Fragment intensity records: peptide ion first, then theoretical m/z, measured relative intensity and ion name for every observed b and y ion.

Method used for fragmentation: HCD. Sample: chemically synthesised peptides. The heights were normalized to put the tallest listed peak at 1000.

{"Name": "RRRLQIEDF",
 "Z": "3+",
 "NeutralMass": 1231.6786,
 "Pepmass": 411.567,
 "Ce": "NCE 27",
 "m_z": [534.3071, 166.0863, 476.7936, 281.1132, 355.7303, 235.1589, 291.7010, 157.1084],
 "h": [1000, 565, 498, 146, 88, 30, 20, 8],
 "annotation": ["b8^2+", "y1", "b7^2+", "y2", "b5^2+", "b3^2+", "b4^2+", "b2^2+"]}

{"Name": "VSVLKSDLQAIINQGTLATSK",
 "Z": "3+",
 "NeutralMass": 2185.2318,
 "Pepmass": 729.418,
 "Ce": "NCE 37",
 "m_z": [919.4843, 677.3828, 406.2296, 1041.5939, 335.1925, 187.1077, 1032.5684, 729.4141, 842.4982, 234.1448, 519.3137, 286.1761, 485.7820, 521.3006, 805.4414, 399.2602, 970.5568, 147.1128, 620.3614, 1154.6780, 614.3872, 1216.6896, 527.3552, 421.7527, 1145.6525, 755.4354],
 "h": [1000, 981, 751, 673, 666, 604, 542, 539, 490, 450, 403, 374, 356, 302, 263, 253, 245, 232, 216, 140, 88, 87, 83, 80, 76, 33],
 "annotation": ["y9", "y7", "y4", "b10", "y3", "b2", "y10", "b7", "b8", "y2", "y5", "b3", "b9^2+", "b10^2+", "y8", "b4", "b9", "y1", "y6", "b11", "b6", "y12", "b5", "b8^2+", "y11", "b14^2+"]}

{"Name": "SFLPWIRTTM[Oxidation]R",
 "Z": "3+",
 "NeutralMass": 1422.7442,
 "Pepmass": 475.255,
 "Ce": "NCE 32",
 "m_z": [538.7871, 595.3292, 235.1077, 490.2607, 175.1190, 397.2211, 668.8633, 348.1918, 524.2497, 340.6790, 423.2020],
 "h": [1000, 512, 376, 111, 72, 46, 37, 21, 8, 5, 3],
 "annotation": ["y8^2+", "y9^2+", "b2", "y7^2+", "y1", "y6^2+", "y10^2+", "b3", "y4", "y5^2+", "y3"]}

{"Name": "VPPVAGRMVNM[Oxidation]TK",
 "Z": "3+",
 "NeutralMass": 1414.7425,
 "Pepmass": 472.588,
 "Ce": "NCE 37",
 "m_z": [147.1128, 197.1284, 248.1605, 610.3179, 561.7916, 512.2573, 1023.5074],
 "h": [1000, 941, 674, 666, 324, 157, 150],
 "annotation": ["y1", "b2", "y2", "y11^2+", "y10^2+", "y9^2+", "y9"]}

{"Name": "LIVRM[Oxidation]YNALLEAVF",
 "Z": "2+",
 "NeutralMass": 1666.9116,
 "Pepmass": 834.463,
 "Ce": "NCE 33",
 "m_z": [489.2655, 1090.6078, 977.5237, 545.8075, 265.1547, 602.3495, 453.7469, 1203.6918, 166.0863, 227.1754, 1403.7715, 1332.7344, 666.8708, 906.4866, 792.4437, 629.3803, 482.3449, 336.1918, 465.2344, 702.3894, 326.2438],
 "h": [1000, 792, 685, 595, 227, 205, 170, 137, 131, 130, 128, 115, 107, 89, 35, 26, 22, 15, 10, 9, 7],
 "annotation": ["b8^2+", "b9", "b8", "b9^2+", "y2", "b10^2+", "b7^2+", "b10", "y1", "b2", "b12", "b11", "b11^2+", "b7", "b6", "b5", "b4", "y3", "y4", "b12^2+", "b3"]}

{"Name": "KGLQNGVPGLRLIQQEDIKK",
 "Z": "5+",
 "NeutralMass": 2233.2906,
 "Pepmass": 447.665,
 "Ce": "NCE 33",
 "m_z": [598.3307, 513.3069, 147.1128, 275.2078, 720.9303, 299.6690, 388.2918, 427.2664, 271.1583, 503.3188, 299.2078, 194.6496, 632.3614, 760.4199, 541.3093, 692.4196, 697.3992, 769.4567, 186.1237, 888.4785, 560.8329, 635.8775, 214.1368, 480.9559, 252.1630],
 "h": [1000, 978, 785, 603, 458, 413, 332, 283, 223, 195, 172, 162, 131, 106, 105, 82, 77, 65, 52, 45, 44, 42, 34, 26, 16],
 "annotation": ["b6", "y13^3+", "y1", "y2", "y12^2+", "b6^2+", "y3", "b4", "b5^2+", "y4", "b3", "y3^2+", "y5", "y6", "b5", "y11^2+", "b7", "y13^2+", "b2", "y7", "b11^2+", "y10^2+", "b4^2+", "y12^3+", "y4^2+"]}

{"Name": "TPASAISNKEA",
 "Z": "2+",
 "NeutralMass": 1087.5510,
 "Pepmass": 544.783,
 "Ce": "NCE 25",
 "m_z": [500.2589, 494.2589, 548.2675, 819.4207, 890.4578, 661.3515, 199.1077, 541.2980, 270.1448, 732.3887, 428.2140, 870.4680, 357.1768, 219.0975, 461.2354, 347.1925, 628.3301, 435.7376, 742.3730, 445.7325, 987.5106, 999.5106, 366.6980],
 "h": [1000, 819, 432, 389, 376, 333, 286, 272, 261, 242, 208, 161, 158, 84, 81, 76, 66, 61, 61, 50, 49, 26, 14],
 "annotation": ["b10^2+", "y10^2+", "y5", "y8", "y9", "y6", "b2", "b6", "b3", "y7", "b5", "b9", "b4", "y2", "y4", "y3", "b7", "b9^2+", "b8", "y9^2+", "y10", "b10", "y7^2+"]}

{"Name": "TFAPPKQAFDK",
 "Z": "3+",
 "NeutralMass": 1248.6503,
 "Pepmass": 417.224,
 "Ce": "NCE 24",
 "m_z": [417.2294, 465.7558, 501.2744, 833.4516, 147.1128, 249.1234, 574.8086, 409.2082, 608.3038, 480.2453, 320.1605, 930.5043, 736.3988, 262.1397],
 "h": [1000, 719, 571, 175, 164, 148, 106, 65, 50, 45, 35, 32, 31, 27],
 "annotation": ["y7^2+", "y8^2+", "y9^2+", "y7", "y1", "b2", "y10^2+", "y3", "y5", "y4", "b3", "y8", "y6", "y2"]}

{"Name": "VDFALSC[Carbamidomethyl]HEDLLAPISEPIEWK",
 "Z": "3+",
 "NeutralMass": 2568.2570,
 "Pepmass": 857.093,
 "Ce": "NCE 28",
 "m_z": [1098.5830, 888.4462, 549.7951, 1287.5674, 672.3715, 1471.6886, 1174.4834, 1400.6515, 1001.5302, 1169.6201, 333.1921, 587.7453, 644.2874, 147.1128, 362.1711, 215.1026, 462.2347, 1059.4564, 585.3137, 801.4141, 433.2082, 546.2922, 1104.5540, 501.2687],
 "h": [1000, 627, 571, 435, 388, 295, 231, 210, 179, 176, 171, 141, 135, 84, 68, 68, 65, 53, 52, 47, 35, 33, 28, 28],
 "annotation": ["y9", "y7", "y9^2+", "b11", "y5", "b13", "b10", "b12", "y8", "y10", "y2", "b10^2+", "b11^2+", "y1", "b3", "b2", "y3", "b9", "y10^2+", "y6", "b4", "b5", "y19^2+", "y8^2+"]}

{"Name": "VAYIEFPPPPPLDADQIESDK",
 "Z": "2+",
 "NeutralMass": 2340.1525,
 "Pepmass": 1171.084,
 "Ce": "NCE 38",
 "m_z": [664.3224, 1424.6903, 1327.6376, 334.1761, 905.4211, 712.8488, 1230.5848, 761.3752, 1521.7432, 719.3570, 834.3840, 349.1718, 591.2985, 615.7961, 1020.4480, 478.2144, 171.1128, 1618.7959, 1133.5321, 723.3712, 147.1128, 262.1397, 809.9016, 576.3028],
 "h": [1000, 990, 929, 761, 576, 543, 537, 363, 351, 331, 312, 302, 231, 231, 229, 220, 161, 152, 136, 133, 119, 83, 71, 66],
 "annotation": ["y12^2+", "y13", "y12", "b3", "y8", "y13^2+", "y11", "y14^2+", "y14", "y6", "y7", "y3", "y5", "y11^2+", "y9", "y4", "b2", "y15", "y10", "b6", "y1", "y2", "y15^2+", "b5"]}

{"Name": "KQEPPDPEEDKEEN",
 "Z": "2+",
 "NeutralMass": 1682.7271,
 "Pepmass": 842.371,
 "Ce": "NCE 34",
 "m_z": [386.2034, 695.3359, 989.4058, 649.7728, 1298.5383, 257.1608, 519.2409, 776.3441, 711.8228, 1201.4855, 133.0608, 763.3104, 634.2679, 1050.4739, 921.4312, 1165.5007, 483.2562, 601.2464, 262.1034, 714.2941],
 "h": [1000, 806, 783, 552, 537, 317, 211, 204, 179, 148, 139, 118, 104, 100, 97, 97, 58, 55, 40, 34],
 "annotation": ["b3", "b6", "y8", "y11^2+", "y11", "b2", "y4", "b13^2+", "b12^2+", "y10", "y1", "y6", "y5", "b9", "b8", "b10", "b4", "y10^2+", "y2", "y12^2+"]}